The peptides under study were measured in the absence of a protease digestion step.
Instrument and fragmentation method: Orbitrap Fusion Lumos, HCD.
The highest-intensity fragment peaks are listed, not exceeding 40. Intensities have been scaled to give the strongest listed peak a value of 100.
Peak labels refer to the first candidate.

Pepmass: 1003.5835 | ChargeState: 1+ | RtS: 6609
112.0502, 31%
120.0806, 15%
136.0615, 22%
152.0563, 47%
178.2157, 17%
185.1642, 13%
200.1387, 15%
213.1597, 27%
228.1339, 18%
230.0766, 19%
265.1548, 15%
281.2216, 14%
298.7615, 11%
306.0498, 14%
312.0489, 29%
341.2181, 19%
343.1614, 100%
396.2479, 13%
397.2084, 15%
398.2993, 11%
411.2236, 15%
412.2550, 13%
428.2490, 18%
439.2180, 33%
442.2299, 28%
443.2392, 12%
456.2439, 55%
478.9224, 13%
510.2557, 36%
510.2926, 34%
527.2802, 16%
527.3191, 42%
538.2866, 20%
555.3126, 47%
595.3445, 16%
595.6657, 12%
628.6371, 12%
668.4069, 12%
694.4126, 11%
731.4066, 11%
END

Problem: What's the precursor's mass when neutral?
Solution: 1002.576 Da [(m/z − 1.00728) × 1].

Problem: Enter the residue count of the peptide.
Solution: It contains 9 residues.

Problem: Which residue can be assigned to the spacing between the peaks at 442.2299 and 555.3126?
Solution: Subtraction gives 113.0827, which matches the residue mass of leucine or isoleucine (L/I) (113.0841).

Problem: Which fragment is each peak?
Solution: 265.15 = y2 +FV, 213.16 = b2 +VL, 442.23 = b4 +DN, 555.31 = b5 +L, 538.29 = b5-NH3, 185.16 = a2, 527.32 = a5, 120.08 = F immonium

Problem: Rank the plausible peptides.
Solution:
1. VLDNLLAFV, probability 0.99